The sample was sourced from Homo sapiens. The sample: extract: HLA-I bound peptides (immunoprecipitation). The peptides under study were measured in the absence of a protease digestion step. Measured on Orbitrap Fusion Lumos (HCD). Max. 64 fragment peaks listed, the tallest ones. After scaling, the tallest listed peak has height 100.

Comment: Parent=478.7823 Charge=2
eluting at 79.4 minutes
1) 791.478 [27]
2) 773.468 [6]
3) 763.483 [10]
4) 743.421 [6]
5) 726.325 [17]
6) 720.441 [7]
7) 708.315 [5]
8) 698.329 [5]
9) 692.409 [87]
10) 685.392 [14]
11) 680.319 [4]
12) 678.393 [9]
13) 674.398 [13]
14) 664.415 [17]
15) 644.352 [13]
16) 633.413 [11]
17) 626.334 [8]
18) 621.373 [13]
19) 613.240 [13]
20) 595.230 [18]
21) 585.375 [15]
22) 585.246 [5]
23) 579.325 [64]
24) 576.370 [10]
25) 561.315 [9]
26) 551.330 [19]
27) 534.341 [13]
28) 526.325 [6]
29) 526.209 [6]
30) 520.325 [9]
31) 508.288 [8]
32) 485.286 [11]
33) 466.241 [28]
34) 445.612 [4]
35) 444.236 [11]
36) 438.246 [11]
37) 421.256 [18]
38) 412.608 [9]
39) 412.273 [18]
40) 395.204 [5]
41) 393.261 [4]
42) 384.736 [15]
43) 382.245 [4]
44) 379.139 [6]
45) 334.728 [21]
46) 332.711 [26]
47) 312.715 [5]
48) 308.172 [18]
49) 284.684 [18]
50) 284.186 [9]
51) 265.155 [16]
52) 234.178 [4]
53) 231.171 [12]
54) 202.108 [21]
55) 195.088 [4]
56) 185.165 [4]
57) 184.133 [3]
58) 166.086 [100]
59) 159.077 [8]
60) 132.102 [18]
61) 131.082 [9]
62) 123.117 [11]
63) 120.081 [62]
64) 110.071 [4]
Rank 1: QHVTLIVF
Confidence: outside chance, 35%
Other candidates: ASLGHILVF (outside chance, 35%); another sequence or form (outside chance, 30%)
Observed mass: 955.550 Da
What each peak is (best match):
  110.071 Imm-H
  120.081 Imm-F
  166.086 y1
  265.155 y2
  438.246 a4
  466.241 b4
  551.330 a5
  561.315 b5-H2O
  579.325 b5
  664.415 a6
  674.398 b6-H2O
  692.409 b6
  763.483 a7
  773.468 b7-H2O
  791.478 b7